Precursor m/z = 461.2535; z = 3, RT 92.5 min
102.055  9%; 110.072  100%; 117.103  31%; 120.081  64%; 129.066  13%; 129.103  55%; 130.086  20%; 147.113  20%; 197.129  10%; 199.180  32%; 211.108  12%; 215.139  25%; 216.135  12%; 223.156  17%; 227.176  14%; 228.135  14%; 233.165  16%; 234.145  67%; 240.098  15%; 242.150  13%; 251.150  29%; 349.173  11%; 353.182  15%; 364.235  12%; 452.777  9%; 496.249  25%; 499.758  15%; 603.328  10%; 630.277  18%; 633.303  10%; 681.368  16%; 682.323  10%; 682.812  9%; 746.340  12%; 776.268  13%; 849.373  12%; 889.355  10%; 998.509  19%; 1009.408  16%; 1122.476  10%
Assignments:
120.081 Imm-F
496.249 y4
215.139 a2
681.368 y5
102.055 Imm-E
Putative peptide: LEPTFIK(+57.02)GYTR
Match probability: 0.40

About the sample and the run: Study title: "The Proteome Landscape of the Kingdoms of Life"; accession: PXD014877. Conditions of this sample: organism: Gallus gallus; fraction: high-pH fraction 7. Proteins were digested with trypsin. For these measurements the instrument was Q Exactive and fragmentation was done by HCD.